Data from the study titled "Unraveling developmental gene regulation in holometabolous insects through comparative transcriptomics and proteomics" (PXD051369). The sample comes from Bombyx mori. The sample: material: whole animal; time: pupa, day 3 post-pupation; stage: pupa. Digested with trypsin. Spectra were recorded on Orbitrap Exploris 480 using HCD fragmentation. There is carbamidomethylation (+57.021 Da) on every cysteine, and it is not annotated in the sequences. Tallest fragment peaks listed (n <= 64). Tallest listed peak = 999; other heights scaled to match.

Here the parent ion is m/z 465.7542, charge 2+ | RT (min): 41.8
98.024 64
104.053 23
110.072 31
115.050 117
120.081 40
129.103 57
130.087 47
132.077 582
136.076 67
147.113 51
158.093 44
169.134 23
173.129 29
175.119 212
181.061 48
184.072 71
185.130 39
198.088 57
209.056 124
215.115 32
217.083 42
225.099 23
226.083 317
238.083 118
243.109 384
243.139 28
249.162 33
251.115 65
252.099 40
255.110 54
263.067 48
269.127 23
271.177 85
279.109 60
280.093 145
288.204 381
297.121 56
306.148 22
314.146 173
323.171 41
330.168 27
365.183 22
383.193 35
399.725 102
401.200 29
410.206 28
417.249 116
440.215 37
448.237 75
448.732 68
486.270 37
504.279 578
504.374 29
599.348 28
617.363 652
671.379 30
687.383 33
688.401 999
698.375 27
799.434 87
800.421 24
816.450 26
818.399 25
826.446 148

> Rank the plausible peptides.
  NQALSEIR (prob. 99%)

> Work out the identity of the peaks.
158.09 is y1-NH3 | 175.12 is y1 | 185.13 is int AL | 215.12 is a2 | 217.08 is int SE | 225.10 is b2-H2O | 226.08 is b2-NH3 | 243.11 is b2 | 271.18 is y2-NH3 | 288.20 is y2 | 297.12 is b3-NH3 | 314.15 is b3 | 330.17 is int LSE | 399.73 is y7-H2O^2+ | 410.21 is b4-NH3 | 417.25 is y3 | 486.27 is y4-H2O | 504.28 is y4 | 599.35 is y5-H2O | 617.36 is y5 | 671.38 is y6-NH3 | 688.40 is y6 | 799.43 is y7-NH3

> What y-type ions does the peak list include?
y1, y2, y3, y4, y5 and y6.

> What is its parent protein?
Apolipoprotein D (692624, A0A8R2GCQ3), residues 800 to 807; it is shared, with other genes numbering 2.

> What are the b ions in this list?
b2 and b3.